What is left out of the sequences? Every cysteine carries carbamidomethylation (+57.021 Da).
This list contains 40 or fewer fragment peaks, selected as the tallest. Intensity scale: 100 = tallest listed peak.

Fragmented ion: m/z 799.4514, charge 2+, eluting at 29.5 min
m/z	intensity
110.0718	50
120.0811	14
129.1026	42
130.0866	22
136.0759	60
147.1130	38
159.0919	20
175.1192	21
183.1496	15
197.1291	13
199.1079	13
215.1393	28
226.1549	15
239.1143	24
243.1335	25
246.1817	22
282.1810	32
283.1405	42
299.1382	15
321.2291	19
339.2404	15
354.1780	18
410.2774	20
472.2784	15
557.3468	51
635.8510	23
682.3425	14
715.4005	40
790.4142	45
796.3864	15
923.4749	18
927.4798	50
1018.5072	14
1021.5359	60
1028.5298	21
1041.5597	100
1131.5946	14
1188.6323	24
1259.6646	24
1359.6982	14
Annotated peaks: 120.08 Imm-F, 129.10 y1-H2O, 130.09 y1-NH3, 147.11 y1, 226.15 b2, 246.18 y2, 282.18 internal PIA, 321.23 b3-H2O, 339.24 b3, 410.28 b4, 557.35 b5, 927.48 y9-NH3, 1041.56 y10, 1188.63 y11, 1259.66 y12
Potential peptides:
1) KPIAFPGGLLEDNVK (prob. 90%)
Share of listed intensity explained: 43%; Cleavages seen: 6 of 14; Protein: Multifunctional protein URA2 (URA2, P07259); Position in protein: 417-431; Organism: Saccharomyces cerevisiae; Peptide ends: one end was not made by the enzyme; Residues whose order the peaks leave open: K1-P2, P6-N13

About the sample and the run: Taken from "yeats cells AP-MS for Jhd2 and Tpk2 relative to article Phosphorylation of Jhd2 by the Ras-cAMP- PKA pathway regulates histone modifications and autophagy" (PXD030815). Sample source (organism): Saccharomyces cerevisiae. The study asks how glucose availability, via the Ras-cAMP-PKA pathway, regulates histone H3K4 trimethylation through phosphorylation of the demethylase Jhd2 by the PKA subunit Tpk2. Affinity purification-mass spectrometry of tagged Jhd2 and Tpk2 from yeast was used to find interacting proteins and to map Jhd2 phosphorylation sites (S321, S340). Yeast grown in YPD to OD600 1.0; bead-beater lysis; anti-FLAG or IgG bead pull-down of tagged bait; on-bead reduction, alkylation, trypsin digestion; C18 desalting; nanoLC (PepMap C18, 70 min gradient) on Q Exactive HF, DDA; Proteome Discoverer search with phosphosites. Conditions of this sample: material: affinity-purified protein complexes from cell lysate; medium: YPD rich medium; time: grown to OD600 1.0; extract: anti-FLAG or IgG bead affinity purification, on-bead trypsin digest. The enzyme used for digestion was trypsin. Instrument and fragmentation method: Q Exactive HF, HCD.